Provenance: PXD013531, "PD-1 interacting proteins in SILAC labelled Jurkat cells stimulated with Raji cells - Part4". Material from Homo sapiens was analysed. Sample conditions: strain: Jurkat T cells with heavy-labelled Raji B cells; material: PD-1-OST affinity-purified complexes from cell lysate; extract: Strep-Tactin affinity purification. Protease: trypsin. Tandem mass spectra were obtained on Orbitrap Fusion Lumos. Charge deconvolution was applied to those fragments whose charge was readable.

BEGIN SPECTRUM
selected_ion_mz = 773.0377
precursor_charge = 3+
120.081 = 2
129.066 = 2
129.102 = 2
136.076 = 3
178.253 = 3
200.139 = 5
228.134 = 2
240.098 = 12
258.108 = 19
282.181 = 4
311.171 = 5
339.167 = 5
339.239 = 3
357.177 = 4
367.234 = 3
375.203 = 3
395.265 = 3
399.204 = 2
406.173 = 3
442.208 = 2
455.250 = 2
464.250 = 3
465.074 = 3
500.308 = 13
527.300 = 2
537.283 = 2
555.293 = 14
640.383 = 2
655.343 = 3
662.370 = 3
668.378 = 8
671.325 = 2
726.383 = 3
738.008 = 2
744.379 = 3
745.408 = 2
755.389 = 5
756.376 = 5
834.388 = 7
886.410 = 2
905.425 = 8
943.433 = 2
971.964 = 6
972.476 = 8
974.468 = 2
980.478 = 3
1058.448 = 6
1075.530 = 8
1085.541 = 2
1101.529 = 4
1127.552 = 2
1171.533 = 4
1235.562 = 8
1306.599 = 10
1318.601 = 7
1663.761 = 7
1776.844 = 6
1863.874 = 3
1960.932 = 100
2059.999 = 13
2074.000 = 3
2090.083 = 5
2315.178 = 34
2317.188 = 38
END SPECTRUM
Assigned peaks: [(136.076, "Y immonium"), (200.139, "internal-QV-CO"), (228.134, "internal-QV"), (240.098, "b2-H2O+"), (258.108, "b2+"), (339.167, "b3-H2O+"), (357.177, "b3+"), (455.250, "y3+"), (671.325, "y5+"), (834.388, "y6+"), (905.425, "y7+"), (971.964, "y18-H2O++"), (1075.530, "y9+"), (1235.562, "y10+"), (1306.599, "y11+"), (1663.761, "y15+"), (1776.844, "y16+"), (1863.874, "y17+"), (1960.932, "y18+"), (2059.999, "y19+")]
Shortlist:
* EQVPSLGSNVAC(cam)GLAYTDYHK(+8) | 99%
Molecular formula: C94[13C]6H153N25[15N]2O34S
Explained intensity: 50%
Cleavages seen: 12 of 20
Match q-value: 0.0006
Protein: 2-hydroxyacyl-CoA lyase 2 (ILVBL, A1L0T0)
Position in protein: 557-577
Taxon: Homo sapiens
Measured neutral mass: 2316.091 Da
Order not shown by the fragments: E1-Q2, G7-V10, G13-L14, T17-D18, Y19-K21